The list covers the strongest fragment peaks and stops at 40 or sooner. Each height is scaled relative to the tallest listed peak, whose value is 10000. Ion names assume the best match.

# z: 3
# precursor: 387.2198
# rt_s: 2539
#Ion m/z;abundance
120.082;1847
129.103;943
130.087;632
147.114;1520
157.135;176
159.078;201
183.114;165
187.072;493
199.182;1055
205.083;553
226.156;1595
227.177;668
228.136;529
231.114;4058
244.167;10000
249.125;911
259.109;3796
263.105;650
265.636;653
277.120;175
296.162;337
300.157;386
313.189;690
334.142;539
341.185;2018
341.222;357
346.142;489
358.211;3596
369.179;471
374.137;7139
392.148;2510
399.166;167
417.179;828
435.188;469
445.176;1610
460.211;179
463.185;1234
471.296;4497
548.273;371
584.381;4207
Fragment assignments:
244.167 → y2
374.137 → b3-H2O
471.296 → y4
584.381 → y5
259.109 → b2-H2O
358.211 → y3
392.148 → b3
341.185 → y3-NH3
120.082 → immonium F
445.176 → b4-H2O
226.156 → y2-H2O
147.114 → y1
463.185 → b4
199.182 → int(IL-CO)
129.103 → y1-H2O
249.125 → a2
227.177 → int(IL)
263.105 → int(FD)
130.087 → y1-NH3
334.142 → int(FDA)
228.136 → int(IN)
187.072 → int(DA)
435.188 → a4
300.157 → int(DAI)
341.222 → int(LIN)
159.078 → int(DA-CO)
277.120 → b2
Interpretation: EFDAILINPK
ID confidence: 0.99
Next best: nothing close
Chemical formula: C54H86N12O16; Calculated monoisotopic mass: 1158.6285 Da; Measured neutral mass: 1158.638 Da; Order taken from the database: E1-F2

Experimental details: The sample material stems from Homo sapiens. The digestion used trypsin. Fragmented by HCD.